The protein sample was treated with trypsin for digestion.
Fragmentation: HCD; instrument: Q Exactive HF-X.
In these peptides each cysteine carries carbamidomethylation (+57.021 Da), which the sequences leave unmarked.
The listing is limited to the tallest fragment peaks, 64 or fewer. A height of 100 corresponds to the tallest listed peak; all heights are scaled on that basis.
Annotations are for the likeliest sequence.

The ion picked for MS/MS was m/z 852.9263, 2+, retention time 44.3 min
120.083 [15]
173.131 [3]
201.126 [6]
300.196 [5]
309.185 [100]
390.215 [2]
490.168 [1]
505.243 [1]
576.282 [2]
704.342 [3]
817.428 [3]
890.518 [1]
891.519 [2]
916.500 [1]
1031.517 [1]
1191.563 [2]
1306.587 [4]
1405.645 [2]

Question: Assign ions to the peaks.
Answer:
* 390.22 = y4
* 505.24 = y5 +D
* 576.28 = y6 +A
* 704.34 = y7 +Q
* 817.43 = y8 +I
* 916.50 = y9 +V
* 1031.52 = y10 +D
* 1191.56 = y11 +C
* 1306.59 = y12 +D
* 1405.65 = y13 +V
* 201.13 = b2 +SI
* 300.20 = b3 +V
* 173.13 = a2
* 490.17 = internal-VDCD

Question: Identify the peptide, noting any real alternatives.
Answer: SIVVDCDVIQADGGTR
Posterior probability: 99%

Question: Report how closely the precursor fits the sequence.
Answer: The calculated m/z equals 852.9147; accordingly, the error equals +13.6 ppm.